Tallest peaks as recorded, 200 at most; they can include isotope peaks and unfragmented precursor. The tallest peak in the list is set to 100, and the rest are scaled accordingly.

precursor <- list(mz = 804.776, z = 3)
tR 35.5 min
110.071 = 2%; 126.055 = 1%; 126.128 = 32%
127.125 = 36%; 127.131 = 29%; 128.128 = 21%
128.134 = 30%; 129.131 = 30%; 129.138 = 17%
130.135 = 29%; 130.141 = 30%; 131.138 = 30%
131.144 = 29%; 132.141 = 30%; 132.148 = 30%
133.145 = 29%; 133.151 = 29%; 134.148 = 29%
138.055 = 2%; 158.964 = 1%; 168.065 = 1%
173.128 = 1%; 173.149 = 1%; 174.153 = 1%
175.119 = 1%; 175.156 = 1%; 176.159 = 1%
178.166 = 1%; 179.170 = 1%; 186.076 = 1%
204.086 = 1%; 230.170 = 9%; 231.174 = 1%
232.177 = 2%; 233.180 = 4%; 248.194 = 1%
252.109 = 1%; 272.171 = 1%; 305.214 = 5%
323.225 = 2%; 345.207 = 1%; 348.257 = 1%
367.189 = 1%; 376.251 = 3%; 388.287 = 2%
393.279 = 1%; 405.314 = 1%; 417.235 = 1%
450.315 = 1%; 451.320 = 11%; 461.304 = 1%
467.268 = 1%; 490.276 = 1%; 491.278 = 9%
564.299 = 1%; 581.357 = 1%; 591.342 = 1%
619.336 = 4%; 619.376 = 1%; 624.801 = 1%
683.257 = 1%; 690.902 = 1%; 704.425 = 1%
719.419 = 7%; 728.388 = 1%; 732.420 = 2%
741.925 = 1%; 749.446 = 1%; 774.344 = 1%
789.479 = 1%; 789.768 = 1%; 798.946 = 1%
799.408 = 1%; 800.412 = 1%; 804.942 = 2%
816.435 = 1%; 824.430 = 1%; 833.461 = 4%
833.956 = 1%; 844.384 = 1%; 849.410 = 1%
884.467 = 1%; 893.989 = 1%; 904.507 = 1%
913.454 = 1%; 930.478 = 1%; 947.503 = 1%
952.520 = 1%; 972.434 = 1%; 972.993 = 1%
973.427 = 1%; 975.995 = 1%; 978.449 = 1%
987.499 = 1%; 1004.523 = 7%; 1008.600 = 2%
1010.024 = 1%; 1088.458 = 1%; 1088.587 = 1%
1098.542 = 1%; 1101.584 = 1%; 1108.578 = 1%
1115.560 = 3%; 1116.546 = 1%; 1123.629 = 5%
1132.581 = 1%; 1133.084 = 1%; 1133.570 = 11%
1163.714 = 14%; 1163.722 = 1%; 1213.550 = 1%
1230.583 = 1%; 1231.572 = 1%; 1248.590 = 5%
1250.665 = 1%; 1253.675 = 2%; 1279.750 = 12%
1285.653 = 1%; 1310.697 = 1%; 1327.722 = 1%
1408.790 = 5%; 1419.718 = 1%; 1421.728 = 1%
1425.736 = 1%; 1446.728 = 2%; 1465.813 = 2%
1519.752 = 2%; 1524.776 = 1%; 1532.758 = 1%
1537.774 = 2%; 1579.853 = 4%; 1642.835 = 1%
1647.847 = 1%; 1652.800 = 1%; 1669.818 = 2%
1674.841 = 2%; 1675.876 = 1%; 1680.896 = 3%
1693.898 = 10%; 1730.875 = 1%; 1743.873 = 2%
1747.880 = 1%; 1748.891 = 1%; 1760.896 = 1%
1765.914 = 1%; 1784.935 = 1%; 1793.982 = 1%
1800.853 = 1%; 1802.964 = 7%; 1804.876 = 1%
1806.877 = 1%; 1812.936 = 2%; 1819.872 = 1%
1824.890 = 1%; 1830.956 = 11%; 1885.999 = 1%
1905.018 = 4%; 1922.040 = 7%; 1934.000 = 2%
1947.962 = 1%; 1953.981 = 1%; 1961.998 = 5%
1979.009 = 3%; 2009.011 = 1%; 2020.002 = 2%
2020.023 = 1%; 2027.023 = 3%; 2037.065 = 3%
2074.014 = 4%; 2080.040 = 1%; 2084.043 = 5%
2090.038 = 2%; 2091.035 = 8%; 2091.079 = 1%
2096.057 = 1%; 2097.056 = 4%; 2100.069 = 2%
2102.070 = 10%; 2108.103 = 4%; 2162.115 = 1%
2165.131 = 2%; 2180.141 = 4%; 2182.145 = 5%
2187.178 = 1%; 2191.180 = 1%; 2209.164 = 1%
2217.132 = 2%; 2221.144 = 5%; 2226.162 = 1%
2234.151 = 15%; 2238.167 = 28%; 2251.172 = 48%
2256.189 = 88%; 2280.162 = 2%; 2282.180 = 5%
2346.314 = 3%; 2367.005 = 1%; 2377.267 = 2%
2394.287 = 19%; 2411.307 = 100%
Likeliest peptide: [+304.2071]-ADQLK[+304.2071]DEGNNHMK[+304.2071] (confidence 99%)
Modified residues: a TMTpro tag on the N-terminus, a TMTpro tag on K5 and a TMTpro tag on K13
Monoisotopic mass: 2411.3049 Da
Share of listed intensity explained: 56%
Backbone bonds with an ion: 12 of 12
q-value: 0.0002
From protein: Small glutamine-rich tetratricopeptide repeat-containing protein beta (Sgtb, Q80W98)
Protein positions: 85-97
Species: Rattus norvegicus
Fragment matches:
- immonium H, 110.071
- reporter, 126.128
- reporter, 127.125
- reporter, 127.131
- reporter, 128.128
- reporter, 128.134
- reporter, 129.131
- reporter, 129.138
- reporter, 130.135
- reporter, 130.141
- reporter, 131.138
- reporter, 131.144
- reporter, 132.141
- reporter, 132.148
- reporter, 133.145
- reporter, 133.151
- reporter, 134.148
- intact tag, 305.214
- a_1, 348.257
- b_1, 376.251
- y_4^2, 417.235
- y_1, 451.320
- b_2, 491.278
- a_3, 591.342
- b_3, 619.336
- y_8^2, 624.801
- a_4, 704.425
- y_3, 719.419
- b_4, 732.420
- int. DQLK[+304.2071], 789.479
- y_4-NH3, 816.435
- y_4, 833.461
- y_5-NH3, 930.478
- y_5, 947.503
- y_11-H2O^2, 952.520
- b_12-NH3^2, 972.993
- y_6-NH3, 987.499
- y_6, 1004.523
- y_12-H2O^2, 1010.024
- y_7-H2O, 1115.560
- y_7-NH3, 1116.546
- y_7, 1133.570
- y_8-H2O, 1230.583
- y_8-NH3, 1231.572
- y_8, 1248.590
- b_6, 1279.750
- b_7, 1408.790
- b_8, 1465.813
- b_9, 1579.853
- b_10-H2O, 1675.876
- y_9, 1680.896
- b_10, 1693.898
- y_10, 1793.982
- a_11, 1802.964
- b_11-H2O, 1812.936
- b_11, 1830.956
- y_11-NH3, 1905.018
- y_11, 1922.040
- a_12, 1934.000
- b_12, 1961.998
- y_12-NH3, 2020.023
- y_12, 2037.065

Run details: The sample derives from Rattus norvegicus. Sample conditions: material: hippocampus; time: young adult (8 weeks old at start); tmt mix: ethanol gavage and water gavage rats; fraction: 24. For digestion, trypsin was used. MS/MS acquired on Q Exactive HF.